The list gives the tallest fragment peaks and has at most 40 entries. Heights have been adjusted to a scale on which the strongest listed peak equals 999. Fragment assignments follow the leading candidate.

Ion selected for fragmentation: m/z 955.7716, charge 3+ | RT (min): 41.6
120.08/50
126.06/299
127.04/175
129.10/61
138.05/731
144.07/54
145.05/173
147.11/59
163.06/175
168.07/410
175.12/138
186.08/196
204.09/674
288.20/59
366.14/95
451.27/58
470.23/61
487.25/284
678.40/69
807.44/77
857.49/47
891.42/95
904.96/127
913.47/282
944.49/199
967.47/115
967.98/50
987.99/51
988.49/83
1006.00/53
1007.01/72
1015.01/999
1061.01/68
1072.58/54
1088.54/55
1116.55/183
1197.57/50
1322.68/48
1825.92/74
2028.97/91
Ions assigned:
y1: 175.12
y2: 288.20
y3: 451.27
y5: 678.40
y6: 807.44
y7: 944.49
y8: 1072.58
y10: 1322.68
HexNAc fragment: 138.05
HexNAc fragment: 144.07
HexNAc-2H2O: 168.07
HexNAc-H2O: 186.08
HexNAc: 204.09
HexHexNAc: 366.14
Y0(2+): 913.47
Y1(2+): 1015.01
Y2(2+): 1116.55
Y3(2+): 1197.57
Y0: 1825.92
Y1: 2028.97
imm F: 120.08
Top hit: FLNESYKHEQVYIR plus an N-glycan near 1038 Da; its composition is open, taking the precursor as the M+1 isotope peak
Confidence in the match: 90%

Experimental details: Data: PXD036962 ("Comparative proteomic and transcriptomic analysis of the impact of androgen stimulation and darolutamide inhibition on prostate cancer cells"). Origin (species): Homo sapiens. Recorded for this sample: strain: VCaP; material: prostate cancer cell line. The protein sample was treated with trypsin for digestion. Spectra were recorded on Q Exactive Plus using HCD fragmentation.